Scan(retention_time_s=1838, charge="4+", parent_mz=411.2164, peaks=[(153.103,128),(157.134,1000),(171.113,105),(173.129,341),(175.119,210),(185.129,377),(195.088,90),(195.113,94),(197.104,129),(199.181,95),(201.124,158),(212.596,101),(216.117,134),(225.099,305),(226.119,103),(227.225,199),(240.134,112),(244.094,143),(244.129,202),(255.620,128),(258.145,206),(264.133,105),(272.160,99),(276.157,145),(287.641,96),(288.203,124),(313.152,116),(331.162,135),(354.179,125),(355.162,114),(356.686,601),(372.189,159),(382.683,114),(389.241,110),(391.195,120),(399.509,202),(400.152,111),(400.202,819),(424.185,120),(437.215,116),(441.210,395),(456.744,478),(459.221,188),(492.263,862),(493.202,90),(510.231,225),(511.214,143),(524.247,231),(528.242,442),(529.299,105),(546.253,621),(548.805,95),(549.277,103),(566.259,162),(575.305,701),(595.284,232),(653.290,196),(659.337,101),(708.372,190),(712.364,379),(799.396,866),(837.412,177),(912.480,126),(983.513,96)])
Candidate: KDQSSIALSHGELEK
Conf.: 99%
Elemental formula: C69H116N20O26; Precursor error: -0.3 ppm; Bond coverage: 11 of 14; Species: Danio rerio; Neutral mass: 1640.836 Da; Order not shown by the fragments: K1-D2, G11-E12, E14-K15
Fragment ions:
  276.157 y2
  389.241 y3
  575.305 y5
  712.364 y6
  356.686 y6 2+
  799.396 y7
  400.202 y7 2+
  912.480 y8
  456.744 y8 2+
  983.513 y9
  492.263 y9 2+
  548.805 y10 2+
  244.129 b2
  372.189 b3
  459.221 b4
  546.253 b5
  659.337 b6
  258.145 y2-H2O
  391.195 y7-H2O 2+
  226.119 b2-H2O
  354.179 b3-H2O
  355.162 b3-NH3
  441.210 b4-H2O
  528.242 b5-H2O
  157.134 internal IA-CO
  173.129 internal SI-CO
  185.129 internal IA
  195.088 internal HG
  197.104 internal SH-CO
  201.124 internal SI
  225.099 internal SH
  244.094 internal DQ
  272.160 internal SIA
  437.215 internal HGEL

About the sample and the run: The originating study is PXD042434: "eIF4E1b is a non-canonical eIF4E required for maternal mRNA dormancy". Sample organism: Danio rerio. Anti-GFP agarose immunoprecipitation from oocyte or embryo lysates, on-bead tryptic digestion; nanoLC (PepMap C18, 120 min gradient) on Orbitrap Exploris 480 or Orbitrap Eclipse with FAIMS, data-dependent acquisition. Proteolytic enzyme: trypsin. The fragmentation method was HCD.